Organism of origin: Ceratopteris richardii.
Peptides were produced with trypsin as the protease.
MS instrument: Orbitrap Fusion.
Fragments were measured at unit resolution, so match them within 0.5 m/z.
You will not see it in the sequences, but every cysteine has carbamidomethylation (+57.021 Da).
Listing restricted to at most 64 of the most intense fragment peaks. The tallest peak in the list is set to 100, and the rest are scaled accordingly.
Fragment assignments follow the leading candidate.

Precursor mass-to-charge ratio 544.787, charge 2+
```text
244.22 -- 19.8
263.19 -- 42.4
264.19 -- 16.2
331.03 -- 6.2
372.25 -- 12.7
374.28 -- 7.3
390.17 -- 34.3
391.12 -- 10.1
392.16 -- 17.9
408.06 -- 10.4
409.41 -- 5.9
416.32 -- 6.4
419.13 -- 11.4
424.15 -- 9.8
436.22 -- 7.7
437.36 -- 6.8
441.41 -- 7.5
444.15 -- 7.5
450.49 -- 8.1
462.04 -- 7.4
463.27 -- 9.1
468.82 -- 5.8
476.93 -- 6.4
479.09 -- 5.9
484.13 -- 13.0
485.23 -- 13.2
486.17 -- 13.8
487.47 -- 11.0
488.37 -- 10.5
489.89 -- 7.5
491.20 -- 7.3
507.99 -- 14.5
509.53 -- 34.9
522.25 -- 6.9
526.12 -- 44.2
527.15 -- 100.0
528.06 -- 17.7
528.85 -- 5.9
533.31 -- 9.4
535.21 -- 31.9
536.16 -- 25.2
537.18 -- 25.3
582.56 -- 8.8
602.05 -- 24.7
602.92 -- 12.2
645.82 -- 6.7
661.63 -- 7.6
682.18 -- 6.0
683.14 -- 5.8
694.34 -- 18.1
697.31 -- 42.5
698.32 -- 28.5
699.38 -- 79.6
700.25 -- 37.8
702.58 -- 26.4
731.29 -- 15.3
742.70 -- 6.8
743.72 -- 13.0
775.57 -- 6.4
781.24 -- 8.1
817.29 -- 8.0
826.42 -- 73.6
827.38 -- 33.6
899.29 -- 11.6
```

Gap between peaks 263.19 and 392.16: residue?
For a gap of 128.97, the match is glutamate (E), with residue mass 129.04.

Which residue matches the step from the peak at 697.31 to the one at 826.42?
The gap amounts to 129.11; the matching residue is glutamate (E) at residue mass 129.04.

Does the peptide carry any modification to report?
No reportable modification.

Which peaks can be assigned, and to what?
263.19 (y2 +PF), 392.16 (y3 +E), 699.38 (y6 +PPI), 390.17 (b3 +ELF), 697.31 (b6 +PPI), 826.42 (b7 +E), 372.25 (b3-H2O), 391.12 (b3 isotope), 700.25 (y6 isotope), 827.38 (b7 isotope)

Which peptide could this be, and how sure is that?
ELFPPIEPF
Confidence in the match: 95%

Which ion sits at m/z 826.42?
m/z 826.42, ion b7, the first 7 residues (ELFPPIE), charge 1+.

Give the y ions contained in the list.
y2, y3 and y6.